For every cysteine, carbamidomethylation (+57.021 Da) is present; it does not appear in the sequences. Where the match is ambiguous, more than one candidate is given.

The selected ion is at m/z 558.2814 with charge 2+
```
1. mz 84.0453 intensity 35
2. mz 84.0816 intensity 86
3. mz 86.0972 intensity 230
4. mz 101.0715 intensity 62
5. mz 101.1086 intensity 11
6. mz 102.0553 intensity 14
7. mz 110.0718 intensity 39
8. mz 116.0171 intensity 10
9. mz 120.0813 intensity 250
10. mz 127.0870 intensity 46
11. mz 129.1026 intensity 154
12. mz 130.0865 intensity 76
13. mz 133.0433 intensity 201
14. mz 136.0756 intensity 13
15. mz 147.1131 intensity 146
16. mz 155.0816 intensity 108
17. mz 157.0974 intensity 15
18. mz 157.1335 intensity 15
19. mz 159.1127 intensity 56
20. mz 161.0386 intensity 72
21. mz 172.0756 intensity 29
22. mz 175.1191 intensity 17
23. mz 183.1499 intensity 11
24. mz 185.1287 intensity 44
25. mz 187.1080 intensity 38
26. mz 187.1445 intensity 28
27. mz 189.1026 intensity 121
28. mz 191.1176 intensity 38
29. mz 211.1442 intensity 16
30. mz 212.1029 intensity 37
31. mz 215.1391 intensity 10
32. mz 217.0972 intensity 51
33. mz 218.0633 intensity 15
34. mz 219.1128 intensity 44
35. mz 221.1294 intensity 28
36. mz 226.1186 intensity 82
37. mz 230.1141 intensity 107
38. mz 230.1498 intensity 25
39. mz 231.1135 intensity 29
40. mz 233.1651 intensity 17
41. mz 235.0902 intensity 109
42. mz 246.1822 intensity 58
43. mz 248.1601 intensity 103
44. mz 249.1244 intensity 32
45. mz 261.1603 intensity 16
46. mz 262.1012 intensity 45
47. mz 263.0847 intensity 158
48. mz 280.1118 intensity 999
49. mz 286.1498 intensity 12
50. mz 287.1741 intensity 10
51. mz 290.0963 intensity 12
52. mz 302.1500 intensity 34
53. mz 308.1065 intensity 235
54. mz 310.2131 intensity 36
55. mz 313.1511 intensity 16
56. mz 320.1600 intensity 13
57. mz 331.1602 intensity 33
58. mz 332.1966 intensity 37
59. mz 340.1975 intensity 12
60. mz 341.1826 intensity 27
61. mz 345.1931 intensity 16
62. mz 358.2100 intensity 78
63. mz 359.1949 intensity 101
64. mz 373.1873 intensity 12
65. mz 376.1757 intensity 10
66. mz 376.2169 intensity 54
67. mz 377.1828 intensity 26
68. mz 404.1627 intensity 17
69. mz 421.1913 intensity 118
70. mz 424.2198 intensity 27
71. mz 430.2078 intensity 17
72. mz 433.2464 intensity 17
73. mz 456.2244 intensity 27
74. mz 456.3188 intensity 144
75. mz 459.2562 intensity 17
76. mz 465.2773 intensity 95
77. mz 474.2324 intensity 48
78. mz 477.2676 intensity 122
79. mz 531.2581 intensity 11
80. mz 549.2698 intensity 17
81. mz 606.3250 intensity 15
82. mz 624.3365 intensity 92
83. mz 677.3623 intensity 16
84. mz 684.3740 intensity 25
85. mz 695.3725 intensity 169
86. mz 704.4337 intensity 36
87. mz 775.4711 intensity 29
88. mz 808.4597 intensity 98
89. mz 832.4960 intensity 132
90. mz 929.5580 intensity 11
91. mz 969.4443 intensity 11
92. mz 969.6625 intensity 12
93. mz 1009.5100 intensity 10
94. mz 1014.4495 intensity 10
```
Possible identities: {"CFLAFTQTK": "very high, 99%"}
Molecular formula: C51H78N12O14S
Monoisotopic mass: 1114.5481 Da
Precursor mass error: +0.1 ppm
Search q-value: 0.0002
From protein: Tetranectin (CLEC3B, P05452)
Position in protein: 81-89
Species: Homo sapiens
Precursor neutral mass: 1114.548 Da
Assignments: imm Q-NH3 84.0453, imm K-NH3 84.0816, imm L/I 86.0972, imm Q 101.0715, imm K 101.1086, imm F 120.0813, y1-H2O 129.1026, y1-NH3 130.0865, a1 133.0433, y1 147.1131, internal-LA-CO 157.1335, internal-LA 185.1287, internal-AF-CO 191.1176, internal-TQ-H2O 212.1029, internal-AF 219.1128, internal-FT-CO 221.1294, internal-TQ 230.1141, y2-H2O 230.1498, internal-FT-H2O 231.1135, internal-FL-CO 233.1651, y2 248.1601, internal-FT 249.1244, internal-FL 261.1603, a2 280.1118, b2-H2O 290.0963, internal-AFT-H2O 302.1500, b2 308.1065, internal-TQT-H2O 313.1511, internal-AFT 320.1600, internal-TQT 331.1602, internal-FLA 332.1966, y3-H2O 358.2100, y3-NH3 359.1949, y3 376.2169, internal-FTQ 377.1828, b3 421.1913, internal-LAFT 433.2464, y4-H2O 459.2562, y4 477.2676, y5-H2O 606.3250, y5 624.3365, y6-H2O 677.3623, y6 695.3725, y7 808.4597, b8 969.4443
Likely also present: VSPGAFTPLVK, 2+, precursor 558.33. Ions: b2 187.1080, y2 246.1822, b4 341.1826, y4 456.3188, y6 704.4337, y7 775.4711, y8 832.4960

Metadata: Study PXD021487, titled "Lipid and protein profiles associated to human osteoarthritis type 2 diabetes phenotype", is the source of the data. The sample was obtained from Homo sapiens. Recorded for this sample: material: cartilage; clinical group: osteoarthritis. For digestion, trypsin was used. Setup: Q Exactive, HCD.